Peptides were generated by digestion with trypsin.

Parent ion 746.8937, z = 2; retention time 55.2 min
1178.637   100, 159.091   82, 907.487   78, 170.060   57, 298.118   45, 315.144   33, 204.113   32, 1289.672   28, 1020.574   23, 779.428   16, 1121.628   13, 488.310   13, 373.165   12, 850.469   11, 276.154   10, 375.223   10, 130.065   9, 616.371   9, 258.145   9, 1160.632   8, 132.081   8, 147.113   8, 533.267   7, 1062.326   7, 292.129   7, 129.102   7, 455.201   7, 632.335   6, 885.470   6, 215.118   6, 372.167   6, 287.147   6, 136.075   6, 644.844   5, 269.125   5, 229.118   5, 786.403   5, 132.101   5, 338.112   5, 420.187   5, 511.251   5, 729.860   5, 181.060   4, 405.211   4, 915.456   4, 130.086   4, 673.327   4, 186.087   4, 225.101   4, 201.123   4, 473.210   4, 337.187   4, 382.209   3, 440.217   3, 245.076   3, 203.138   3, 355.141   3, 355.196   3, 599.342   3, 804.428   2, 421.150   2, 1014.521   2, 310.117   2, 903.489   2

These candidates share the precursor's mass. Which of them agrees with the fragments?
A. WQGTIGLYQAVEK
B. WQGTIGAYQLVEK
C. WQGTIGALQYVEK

Answer: B (WQGTIGAYQLVEK). Matched b and y ions stand at 11 for A, 14 for B and 12 for C.

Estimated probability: 99%
Ions assigned:
147.113	y1
276.154	y2
375.223	y3
488.310	y4
616.371	y5
779.428	y6
850.469	y7
907.487	y8
1020.574	y9
1121.628	y10
1178.637	y11
315.144	b2
372.167	b3
473.210	b4
129.102	y1-H2O
130.086	y1-NH3
258.145	y2-H2O
599.342	y5-NH3
1160.632	y11-H2O
1289.672	y12-NH3
644.844	y12-H2O++
298.118	b2-NH3
355.141	b3-NH3
455.201	b4-H2O
287.147	a2
186.087	int QG
201.123	int VE-CO
229.118	int VE
292.129	int YQ
405.211	int YQL
420.187	int GAYQ
136.075	imm(Y)
159.091	imm(W)